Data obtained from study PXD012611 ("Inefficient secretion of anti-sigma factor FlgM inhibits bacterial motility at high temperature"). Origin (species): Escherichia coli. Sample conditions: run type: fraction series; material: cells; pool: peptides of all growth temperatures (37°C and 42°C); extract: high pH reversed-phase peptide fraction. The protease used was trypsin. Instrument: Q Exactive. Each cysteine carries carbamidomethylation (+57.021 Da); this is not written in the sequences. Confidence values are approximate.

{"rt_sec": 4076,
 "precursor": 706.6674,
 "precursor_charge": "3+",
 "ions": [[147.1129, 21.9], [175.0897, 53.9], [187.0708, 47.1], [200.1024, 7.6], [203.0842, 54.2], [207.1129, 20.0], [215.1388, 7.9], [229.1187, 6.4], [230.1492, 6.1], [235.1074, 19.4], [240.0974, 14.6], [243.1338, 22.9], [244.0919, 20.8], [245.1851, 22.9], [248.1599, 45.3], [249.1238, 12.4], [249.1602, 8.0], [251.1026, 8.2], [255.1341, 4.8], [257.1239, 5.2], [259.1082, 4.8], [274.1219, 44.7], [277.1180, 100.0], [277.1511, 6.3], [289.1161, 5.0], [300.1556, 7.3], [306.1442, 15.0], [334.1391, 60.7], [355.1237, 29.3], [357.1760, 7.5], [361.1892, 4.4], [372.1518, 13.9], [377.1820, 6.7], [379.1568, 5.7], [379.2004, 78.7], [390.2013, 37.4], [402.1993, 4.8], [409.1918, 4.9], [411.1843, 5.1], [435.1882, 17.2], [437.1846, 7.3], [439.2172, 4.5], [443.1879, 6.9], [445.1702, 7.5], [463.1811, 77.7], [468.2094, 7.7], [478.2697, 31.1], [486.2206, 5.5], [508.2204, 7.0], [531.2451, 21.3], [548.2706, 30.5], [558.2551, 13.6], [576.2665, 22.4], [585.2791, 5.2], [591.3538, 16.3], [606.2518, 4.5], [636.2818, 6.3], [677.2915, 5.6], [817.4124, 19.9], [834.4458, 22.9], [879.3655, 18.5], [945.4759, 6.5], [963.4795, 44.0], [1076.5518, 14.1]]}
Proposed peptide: AMAYAQGADYLEQDLVMTK
Confidence: almost certain
Other contenders: none
Calculated mass: 2116.9809 Da; Precursor error: -0.3 ppm; Matched intensity: 45%; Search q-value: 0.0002; From protein: Glycerophosphodiester phosphodiesterase, periplasmic (glpQ, P09394); Neutral mass: 2116.980 Da; Residues whose order the peaks leave open: A1-M2, G7-D9, Q13-D14
Interpreted peaks: 147.1129: y1 | 248.1599: y2 | 379.2004: y3 | 478.2697: y4 | 591.3538: y5 | 834.4458: y7 | 963.4795: y8 | 1076.5518: y9 | 203.0842: b2 | 274.1219: b3 | 437.1846: b4 | 508.2204: b5 | 636.2818: b6 | 879.3655: b9 | 230.1492: y2-H2O | 361.1892: y3-H2O | 817.4124: y7-NH3 | 945.4759: y8-H2O | 175.0897: a2 | 409.1918: a4 | 244.0919: internal GAD | 257.1239: internal AQG | 306.1442: internal AYA | 357.1760: internal QDL | 372.1518: internal QGAD | 486.2206: internal LEQD